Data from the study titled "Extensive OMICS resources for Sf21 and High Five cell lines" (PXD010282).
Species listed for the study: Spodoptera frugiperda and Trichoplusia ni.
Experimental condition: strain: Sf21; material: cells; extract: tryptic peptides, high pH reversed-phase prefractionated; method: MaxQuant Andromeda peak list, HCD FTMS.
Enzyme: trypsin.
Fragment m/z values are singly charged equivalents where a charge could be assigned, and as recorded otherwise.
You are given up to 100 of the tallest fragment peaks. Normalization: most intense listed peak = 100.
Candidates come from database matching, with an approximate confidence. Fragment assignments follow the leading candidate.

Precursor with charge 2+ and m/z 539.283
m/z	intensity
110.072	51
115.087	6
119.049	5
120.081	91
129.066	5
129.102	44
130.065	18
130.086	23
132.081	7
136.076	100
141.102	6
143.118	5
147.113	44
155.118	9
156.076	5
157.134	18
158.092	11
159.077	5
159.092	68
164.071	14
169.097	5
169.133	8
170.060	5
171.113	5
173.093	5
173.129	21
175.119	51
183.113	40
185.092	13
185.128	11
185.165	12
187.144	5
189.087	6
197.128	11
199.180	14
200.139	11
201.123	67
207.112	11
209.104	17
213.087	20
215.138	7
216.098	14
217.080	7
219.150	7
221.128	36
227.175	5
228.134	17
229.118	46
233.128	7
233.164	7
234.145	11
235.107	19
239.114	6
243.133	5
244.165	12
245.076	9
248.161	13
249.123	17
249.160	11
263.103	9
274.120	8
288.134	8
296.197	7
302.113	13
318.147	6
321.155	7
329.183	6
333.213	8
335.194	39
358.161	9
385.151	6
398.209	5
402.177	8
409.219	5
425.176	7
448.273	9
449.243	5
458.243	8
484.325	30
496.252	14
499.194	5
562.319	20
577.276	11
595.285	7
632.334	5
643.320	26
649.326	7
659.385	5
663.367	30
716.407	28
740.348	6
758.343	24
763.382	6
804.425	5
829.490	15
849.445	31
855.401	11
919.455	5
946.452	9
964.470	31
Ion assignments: {"y1": 147.11, "y2": 248.16, "y3": 335.19, "y4": 448.27, "y5": 562.32, "y6": 663.37, "y7": 849.45, "y8": 964.47, "b2": 229.12, "y1-H2O": 129.10, "y1-NH3": 130.09, "a2": 201.12, "internal TNI": 329.18, "internal WTN": 402.18, "imm W": 159.09}
Possible sequences: {"IDWTNISTK": "firm"}
PTMs: none; Calculated mass: 1076.5502 Da; Share of listed intensity explained: 29%; Bonds covered: 8 of 8; Neutral mass: 1076.551 Da; Residues the ladder does not order: none